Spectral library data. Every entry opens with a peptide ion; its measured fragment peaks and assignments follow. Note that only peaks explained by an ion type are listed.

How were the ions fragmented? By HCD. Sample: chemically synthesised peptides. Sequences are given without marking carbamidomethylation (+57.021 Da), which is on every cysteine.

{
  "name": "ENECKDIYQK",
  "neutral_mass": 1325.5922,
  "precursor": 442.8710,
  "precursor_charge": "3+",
  "m_z": [129.1025, 130.0864, 136.0759, 147.1130, 219.6214, 226.0824, 257.1611, 258.1445, 275.1716, 276.1632, 292.1293, 355.1249, 379.6425, 389.2143, 397.7244, 436.8654, 438.2350, 468.7351, 469.2277, 477.7400, 515.1509, 533.2572, 542.2611, 551.3197, 590.7688, 599.2830, 666.3465, 758.2782, 871.3639],
  "intensity": [107, 35, 124, 122, 72, 193, 44, 95, 107, 45, 93, 99, 100, 33, 224, 290, 999, 31, 48, 419, 34, 350, 265, 151, 40, 147, 127, 331, 71],
  "ann": ["y1-H2O", "y1-NH3", "immonium Y", "y1", "y3^2+", "b2-H2O", "y2-H2O", "y2-NH3", "y2", "y4^2+", "YQ internal", "b3-H2O", "b6-H2O^2+", "y6-NH3^2+", "y6^2+", "precursor-H2O^3+", "y3", "y7-H2O^2+", "y7-NH3^2+", "y7^2+", "b4-H2O", "y8-H2O^2+", "y8^2+", "y4", "y9-NH3^2+", "y9^2+", "y5", "b6-H2O", "b7-H2O"]
}
ID confidence: secure, 99%

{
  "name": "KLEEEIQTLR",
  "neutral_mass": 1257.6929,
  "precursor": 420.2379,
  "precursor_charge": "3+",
  "m_z": [175.1191, 187.1443, 197.1287, 215.1390, 241.0820, 242.1510, 242.1864, 243.1339, 250.1531, 259.0927, 259.1583, 288.2029, 306.6950, 315.1608, 315.7002, 353.2185, 370.1242, 371.2284, 388.1349, 389.2507, 414.2359, 499.2989, 501.2189, 517.3094, 601.3202, 611.3037, 629.3142, 630.3915, 714.4034, 724.3884, 742.3986],
  "intensity": [149, 21, 31, 27, 22, 21, 38, 21, 136, 27, 44, 110, 21, 23, 40, 47, 21, 62, 62, 805, 34, 279, 42, 999, 59, 165, 988, 57, 36, 63, 230],
  "ann": ["y1", "TL-CO internal", "TL-H2O internal", "TL internal", "EE-H2O internal", "IQ internal", "b2", "LE internal", "y4-H2O^2+", "EE internal", "y4^2+", "y2", "y5-H2O^2+", "b5^2+", "y5^2+", "b3-H2O", "EEE-H2O internal", "b3", "EEE internal", "y3", "precursor-H2O^3+", "y4-H2O", "LEEE internal", "y4", "a5", "b5-H2O", "b5", "y5", "a6", "b6-H2O", "b6"]
}
ID confidence: secure, 99%

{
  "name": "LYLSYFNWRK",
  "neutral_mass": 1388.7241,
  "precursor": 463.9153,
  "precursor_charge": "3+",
  "m_z": [120.0809, 129.1023, 136.0758, 147.1129, 173.1284, 201.1234, 223.1077, 249.1596, 251.1022, 277.1546, 346.1761, 364.1860, 375.7065, 457.2371, 489.2928, 491.7480, 500.7535, 548.2895, 548.7900, 557.2954, 603.3356, 622.3184, 629.8214, 630.3226, 638.8271, 750.4045, 913.4686, 1000.4993],
  "intensity": [41, 17, 284, 17, 24, 27, 29, 463, 11, 162, 31, 24, 27, 135, 23, 13, 327, 28, 32, 999, 77, 10, 17, 23, 404, 104, 75, 117],
  "ann": ["immonium F", "y1-H2O", "immonium Y", "y1", "LS-CO internal", "LS internal", "SY-CO internal", "a2", "SY internal", "b2", "YLS-H2O internal", "YLS internal", "y5^2+", "y6^2+", "y3", "y7-H2O^2+", "y7^2+", "y8-H2O^2+", "y8-H2O^2+ 13C", "y8^2+", "y4", "b9^2+", "y9-H2O^2+", "y9-H2O^2+ 13C", "y9^2+", "y5", "y6", "y7"]
}
ID confidence: secure, 99%

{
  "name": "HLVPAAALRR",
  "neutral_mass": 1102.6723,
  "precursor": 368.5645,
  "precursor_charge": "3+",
  "m_z": [110.0714, 112.0871, 175.1190, 223.1554, 251.1502, 332.2083, 350.2188, 362.5629, 377.7377, 418.7598, 427.2720, 465.2868, 483.8141, 498.3116, 518.3084, 569.3511, 589.3470, 754.4674],
  "intensity": [398, 30, 166, 243, 271, 84, 108, 32, 709, 28, 999, 29, 768, 39, 41, 35, 34, 49],
  "ann": ["immonium H", "immonium R-NH3", "y1", "a2", "b2", "b3-H2O", "b3", "precursor-H2O^3+", "y7^2+", "y8-NH3^2+", "y8^2+", "b9^2+", "y9^2+", "y4-NH3", "b5", "y5-NH3", "b6", "y7"]
}
ID confidence: secure, 99%

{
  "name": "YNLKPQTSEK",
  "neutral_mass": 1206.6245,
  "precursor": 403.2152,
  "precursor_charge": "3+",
  "m_z": [129.1023, 136.0758, 147.1126, 200.1395, 228.1341, 242.1861, 250.1182, 261.0873, 278.1134, 336.6667, 345.1768, 363.1867, 391.1972, 397.2102, 397.5406, 400.7115, 409.2246, 457.2549, 464.2352, 465.7667, 502.2690, 513.7835, 514.2747, 522.7880, 671.3389, 689.3459, 817.4422],
  "intensity": [252, 781, 40, 49, 26, 88, 38, 66, 168, 18, 72, 29, 22, 68, 335, 20, 194, 17, 51, 428, 19, 22, 358, 999, 20, 528, 40],
  "ann": ["y1-H2O", "immonium Y", "y1", "NL-CO internal", "NL internal", "LK internal", "a2", "b2-NH3", "b2", "y6-NH3^2+", "y6^2+", "y3", "b3", "precursor-H2O^3+", "precursor-NH3^3+", "y7-NH3^2+", "y7^2+", "y8-NH3^2+", "y4", "y8^2+", "b4-NH3", "y9-H2O^2+", "y9-NH3^2+", "y9^2+", "y6-H2O", "y6", "y7"]
}
ID confidence: secure, 99%